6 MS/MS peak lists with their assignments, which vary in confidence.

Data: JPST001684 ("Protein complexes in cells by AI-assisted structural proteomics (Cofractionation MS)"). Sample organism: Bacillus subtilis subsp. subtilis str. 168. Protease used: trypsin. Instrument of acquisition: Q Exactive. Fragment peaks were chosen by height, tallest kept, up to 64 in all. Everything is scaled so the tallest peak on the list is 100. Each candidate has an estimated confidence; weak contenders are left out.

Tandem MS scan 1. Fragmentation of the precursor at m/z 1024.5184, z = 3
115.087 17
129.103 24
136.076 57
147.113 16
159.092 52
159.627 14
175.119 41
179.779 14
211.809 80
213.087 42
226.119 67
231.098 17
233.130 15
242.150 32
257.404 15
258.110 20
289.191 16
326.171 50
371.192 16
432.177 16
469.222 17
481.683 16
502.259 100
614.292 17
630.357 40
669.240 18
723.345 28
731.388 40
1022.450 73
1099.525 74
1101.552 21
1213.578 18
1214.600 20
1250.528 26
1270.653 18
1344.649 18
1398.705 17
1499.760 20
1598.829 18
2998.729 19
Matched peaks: 502.259 (y9(2+)), 136.076 (Imm-Y), 326.171 (b3-H2O), 213.087 (b2-H2O), 129.103 (y1-H2O), 258.110 (internal N(+0.98)AA), 1214.600 (y11), 1499.760 (y14), 1598.829 (y15), 1398.705 (y13), 231.098 (b2), 371.192 (internal IQE), 147.113 (y1), 289.191 (y3)
Putative peptide: ETIQENLSNSLMLVTALNPHIGYEN(+0.98)AAK, tentative; ETIQENLSNSLMLVTALN(+0.98)PHIGYENAAK, doubtful
Same sequence; the site is what is uncertain.
Taxon: Bacillus subtilis; Measured neutral mass: 3070.533 Da

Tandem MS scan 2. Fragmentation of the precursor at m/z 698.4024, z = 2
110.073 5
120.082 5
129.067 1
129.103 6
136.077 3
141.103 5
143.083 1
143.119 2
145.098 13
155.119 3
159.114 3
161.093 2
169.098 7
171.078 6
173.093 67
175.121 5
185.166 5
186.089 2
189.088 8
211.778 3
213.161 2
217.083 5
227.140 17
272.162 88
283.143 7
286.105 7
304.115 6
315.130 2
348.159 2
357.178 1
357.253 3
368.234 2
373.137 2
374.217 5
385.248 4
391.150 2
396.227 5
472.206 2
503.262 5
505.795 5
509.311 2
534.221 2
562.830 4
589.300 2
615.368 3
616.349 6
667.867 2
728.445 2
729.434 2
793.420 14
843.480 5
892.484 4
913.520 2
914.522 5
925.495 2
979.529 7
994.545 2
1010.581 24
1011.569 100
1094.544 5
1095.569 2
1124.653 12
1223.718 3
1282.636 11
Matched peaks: 1011.569 (y9), 272.162 (b3), 173.093 (b2), 145.098 (a2), 1124.653 (y10), 283.143 (internal PAN), 169.098 (internal PA), 616.349 (y5), 396.227 (internal LPAN), 185.166 (internal VL-CO), 503.262 (y4), 843.480 (y7), 914.522 (y8), 374.217 (y3), 141.103 (internal PA-CO), 175.121 (y1), 385.248 (b4), 562.830 (y10(2+)), 357.253 (a4), 1223.718 (y11), 994.545 (y9-NH3), 729.434 (y6), 186.089 (internal AN), 509.311 (internal PANLI), 213.161 (internal VL)
Putative peptide: TAVLPANLIQ(+0.98)AQR, fairly confident
Modified residues: deamidation on Q10; Precursor error: +1.5 ppm; Matched intensity: 67%; Taxon: Bacillus subtilis; Measured neutral mass: 1394.790 Da

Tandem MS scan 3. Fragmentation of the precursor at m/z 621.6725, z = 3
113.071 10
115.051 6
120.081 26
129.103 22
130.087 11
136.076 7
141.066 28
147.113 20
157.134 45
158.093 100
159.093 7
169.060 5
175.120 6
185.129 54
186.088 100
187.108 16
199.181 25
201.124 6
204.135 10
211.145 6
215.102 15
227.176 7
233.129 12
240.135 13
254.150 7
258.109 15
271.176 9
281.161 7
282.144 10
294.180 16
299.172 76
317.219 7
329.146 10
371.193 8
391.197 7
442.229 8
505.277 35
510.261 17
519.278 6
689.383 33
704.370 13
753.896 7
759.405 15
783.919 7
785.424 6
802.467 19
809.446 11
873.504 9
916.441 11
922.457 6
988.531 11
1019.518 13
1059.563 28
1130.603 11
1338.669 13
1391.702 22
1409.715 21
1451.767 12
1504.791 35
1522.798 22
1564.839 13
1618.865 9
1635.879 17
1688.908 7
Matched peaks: 186.088 (b2), 158.093 (a2), 299.172 (b3), 505.277 (y4), 120.081 (Imm-F), 129.103 (y1-H2O), 147.113 (y1), 294.180 (y2), 1564.839 (y14), 1451.767 (y13), 130.087 (y1-NH3), 282.144 (b3-NH3), 271.176 (a3), 281.161 (b3-H2O), 391.197 (y3-NH3), 785.424 (b15(2+)), 169.060 (b2-NH3)
Putative peptide: NAIIATGSRPIELPNFK plus a sodium ion in place of a proton (+21.982 Da), site not determined, tentative
Measured neutral mass: 1861.996 Da

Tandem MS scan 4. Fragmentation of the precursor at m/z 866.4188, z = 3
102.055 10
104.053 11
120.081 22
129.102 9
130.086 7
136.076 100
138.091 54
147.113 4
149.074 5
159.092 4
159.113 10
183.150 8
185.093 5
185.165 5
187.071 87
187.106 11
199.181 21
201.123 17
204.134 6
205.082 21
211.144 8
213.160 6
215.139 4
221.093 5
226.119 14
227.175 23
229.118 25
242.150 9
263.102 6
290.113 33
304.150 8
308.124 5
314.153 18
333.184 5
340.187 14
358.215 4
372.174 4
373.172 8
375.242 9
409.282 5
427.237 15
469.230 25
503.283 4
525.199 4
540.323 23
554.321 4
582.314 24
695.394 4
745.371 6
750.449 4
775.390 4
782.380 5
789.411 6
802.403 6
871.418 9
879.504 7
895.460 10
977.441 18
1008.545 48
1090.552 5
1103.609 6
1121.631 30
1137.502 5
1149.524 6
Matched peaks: 120.081 (Imm-F), 977.441 (y9), 104.053 (Imm-M), 187.106 (y2-NH3), 242.150 (b2), 129.102 (y1-H2O), 130.086 (y1-NH3), 204.134 (y2), 1149.524 (y11), 1137.502 (b9), 147.113 (y1), 159.092 (Imm-W), 503.283 (y5)
Putative peptide: IQQGWFDFDVIVATPDMMGE(+14.02)VGK, doubtful
Measured neutral mass: 2596.235 Da

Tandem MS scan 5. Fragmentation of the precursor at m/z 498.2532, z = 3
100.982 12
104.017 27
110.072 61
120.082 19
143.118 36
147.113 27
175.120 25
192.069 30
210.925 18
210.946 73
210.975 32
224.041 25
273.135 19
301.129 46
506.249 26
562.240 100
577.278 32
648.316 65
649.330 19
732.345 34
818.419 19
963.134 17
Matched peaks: no assignments
Putative peptide: no peptide assigned
Measured neutral mass: 1491.738 Da

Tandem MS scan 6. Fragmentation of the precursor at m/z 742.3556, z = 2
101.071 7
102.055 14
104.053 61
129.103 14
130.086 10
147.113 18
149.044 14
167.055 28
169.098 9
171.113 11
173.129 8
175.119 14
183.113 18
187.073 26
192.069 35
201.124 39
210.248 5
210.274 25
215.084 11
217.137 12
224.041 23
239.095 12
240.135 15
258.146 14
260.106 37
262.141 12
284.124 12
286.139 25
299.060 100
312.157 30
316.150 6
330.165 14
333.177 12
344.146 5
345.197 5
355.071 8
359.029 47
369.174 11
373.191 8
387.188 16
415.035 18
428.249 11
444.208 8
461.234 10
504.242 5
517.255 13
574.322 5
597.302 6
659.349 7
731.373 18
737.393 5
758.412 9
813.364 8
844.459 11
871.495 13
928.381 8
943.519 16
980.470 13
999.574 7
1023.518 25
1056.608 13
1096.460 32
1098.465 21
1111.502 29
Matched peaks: 104.053 (Imm-M), 260.106 (b3), 1111.502 (y9), 147.113 (y1), 129.103 (y1-H2O), 980.470 (y8), 333.177 (y3), 262.141 (y2), 461.234 (y4), 130.086 (y1-NH3), 444.208 (y4-NH3), 373.191 (b4), 101.071 (a2), 316.150 (y3-NH3), 345.197 (a4), 737.393 (y6), 574.322 (y5)
Putative peptide: AGMLMDQYLQADK, fairly confident
Modified residues: none; Precursor error: +8.1 ppm; Matched intensity: 23%; Taxon: Bacillus subtilis; Measured neutral mass: 1482.697 Da